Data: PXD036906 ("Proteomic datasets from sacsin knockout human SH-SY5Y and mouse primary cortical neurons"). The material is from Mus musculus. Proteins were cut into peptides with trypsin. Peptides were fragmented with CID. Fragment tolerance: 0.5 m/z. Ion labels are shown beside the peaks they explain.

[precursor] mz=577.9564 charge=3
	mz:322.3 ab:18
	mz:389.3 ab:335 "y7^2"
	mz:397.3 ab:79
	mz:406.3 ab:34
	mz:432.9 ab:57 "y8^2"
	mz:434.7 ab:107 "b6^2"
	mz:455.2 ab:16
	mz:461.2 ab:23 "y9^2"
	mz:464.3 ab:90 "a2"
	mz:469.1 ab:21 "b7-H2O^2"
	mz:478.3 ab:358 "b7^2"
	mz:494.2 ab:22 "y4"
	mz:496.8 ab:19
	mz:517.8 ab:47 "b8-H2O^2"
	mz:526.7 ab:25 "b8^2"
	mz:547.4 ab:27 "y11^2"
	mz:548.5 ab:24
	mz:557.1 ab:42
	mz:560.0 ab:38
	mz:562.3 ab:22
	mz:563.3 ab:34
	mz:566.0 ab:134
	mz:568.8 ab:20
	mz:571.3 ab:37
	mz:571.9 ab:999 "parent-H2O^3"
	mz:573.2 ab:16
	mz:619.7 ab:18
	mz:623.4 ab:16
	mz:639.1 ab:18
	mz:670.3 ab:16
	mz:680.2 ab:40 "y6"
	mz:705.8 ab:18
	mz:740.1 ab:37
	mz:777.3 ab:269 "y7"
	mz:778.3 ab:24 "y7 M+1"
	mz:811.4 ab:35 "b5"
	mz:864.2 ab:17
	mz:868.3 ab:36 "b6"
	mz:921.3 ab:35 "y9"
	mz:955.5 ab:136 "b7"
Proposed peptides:
#1 [+229.1629]-DFFTAGSPGETAFR - high
Chemical formula: C76[13C]4H115N18[15N]O24; Error: +0.4 ppm; Explained intensity: 80%; Backbone bonds with an ion: 6 of 13; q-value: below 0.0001; Measured neutral mass: 1730.847 Da